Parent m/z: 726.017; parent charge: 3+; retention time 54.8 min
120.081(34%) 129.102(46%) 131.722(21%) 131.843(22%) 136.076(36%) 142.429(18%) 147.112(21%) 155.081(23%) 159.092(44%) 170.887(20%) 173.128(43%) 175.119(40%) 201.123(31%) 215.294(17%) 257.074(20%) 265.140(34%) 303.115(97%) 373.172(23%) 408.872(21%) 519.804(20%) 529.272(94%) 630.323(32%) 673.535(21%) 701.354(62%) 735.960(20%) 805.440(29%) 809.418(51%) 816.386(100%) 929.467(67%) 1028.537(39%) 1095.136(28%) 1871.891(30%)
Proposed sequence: SDLGPSYGGWQVLDATPQER
Match probability: 0.90
Other candidates: none
Elemental formula: C95H142N26O33 | Cleavages seen: 8 of 19 | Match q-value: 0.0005 | Measured neutral mass: 2175.029 Da
Assignments:
120.081(34%)(n/a) 129.102(46%)(n/a) 131.722(21%)(n/a) 131.843(22%)(n/a) 136.076(36%)(imm Y) 142.429(18%)(n/a) 147.112(21%)(n/a) 155.081(23%)(internal GP) 159.092(44%)(imm W) 170.887(20%)(n/a) 173.128(43%)(n/a) 175.119(40%)(y1) 201.123(31%)(n/a) 215.294(17%)(n/a) 257.074(20%)(n/a) 265.140(34%)(y4 2+) 303.115(97%)(n/a) 373.172(23%)(b4) 408.872(21%)(n/a) 519.804(20%)(n/a) 529.272(94%)(y4) 630.323(32%)(y5) 673.535(21%)(n/a) 701.354(62%)(y6) 735.960(20%)(n/a) 805.440(29%)(n/a) 809.418(51%)(n/a) 816.386(100%)(y7) 929.467(67%)(y8) 1028.537(39%)(y9) 1095.136(28%)(n/a) 1871.891(30%)(n/a)

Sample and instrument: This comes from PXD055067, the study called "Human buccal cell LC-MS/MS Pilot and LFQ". Sample origin: Homo sapiens. Peptides were produced with trypsin as the protease. These are HCD spectra acquired on Q Exactive HF-X.